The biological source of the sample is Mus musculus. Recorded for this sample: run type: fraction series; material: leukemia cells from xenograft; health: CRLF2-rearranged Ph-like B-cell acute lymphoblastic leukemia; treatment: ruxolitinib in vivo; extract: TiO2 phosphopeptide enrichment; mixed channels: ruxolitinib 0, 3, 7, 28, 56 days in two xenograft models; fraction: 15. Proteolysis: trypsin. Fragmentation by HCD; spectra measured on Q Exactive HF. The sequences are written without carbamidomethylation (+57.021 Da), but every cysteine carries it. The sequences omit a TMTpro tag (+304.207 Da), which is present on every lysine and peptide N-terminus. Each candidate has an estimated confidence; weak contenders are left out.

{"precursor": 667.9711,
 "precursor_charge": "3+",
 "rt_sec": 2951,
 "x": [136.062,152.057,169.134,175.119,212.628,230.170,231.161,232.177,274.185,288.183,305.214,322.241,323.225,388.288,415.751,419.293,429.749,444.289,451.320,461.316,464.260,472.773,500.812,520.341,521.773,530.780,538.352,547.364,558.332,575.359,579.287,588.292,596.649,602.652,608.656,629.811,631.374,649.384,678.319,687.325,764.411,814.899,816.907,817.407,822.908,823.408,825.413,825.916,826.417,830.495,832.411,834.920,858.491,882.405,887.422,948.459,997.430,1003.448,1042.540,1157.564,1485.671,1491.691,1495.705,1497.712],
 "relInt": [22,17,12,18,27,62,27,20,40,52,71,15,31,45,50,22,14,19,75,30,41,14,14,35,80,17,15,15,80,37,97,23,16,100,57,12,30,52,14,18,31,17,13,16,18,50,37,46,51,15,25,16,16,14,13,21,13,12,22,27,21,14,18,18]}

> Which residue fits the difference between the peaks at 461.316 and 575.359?
Here the gap is 114.043, a match for asparagine (N) with its residue mass of 114.043.

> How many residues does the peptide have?
The peptide is 10 residues long.

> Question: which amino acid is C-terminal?
The residue is lysine (K).

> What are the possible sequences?
RNPWS(+79.97)DDES(+79.97)K
Match confidence: 99%

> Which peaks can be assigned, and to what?
m/z 451.320: y1
m/z 461.316: b1
m/z 231.161: b1^2
m/z 575.359: b2
m/z 288.183: b2^2
m/z 858.491: b4
m/z 429.749: b4^2
m/z 520.341: y2-98
m/z 649.384: y3-98
m/z 764.411: y4-98
m/z 558.332: b2-17
m/z 464.260: b5-98^2
m/z 1042.540: b6-98
m/z 521.773: b6-98^2
m/z 1157.564: b7-98
m/z 579.287: b7-98^2
m/z 547.364: a2
m/z 830.495: a4
m/z 305.214: intact tag

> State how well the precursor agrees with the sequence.
m/z (calc) = 667.9703; error = +1.2 ppm.

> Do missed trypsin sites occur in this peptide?
Missed cleavage count: 1; located after R1.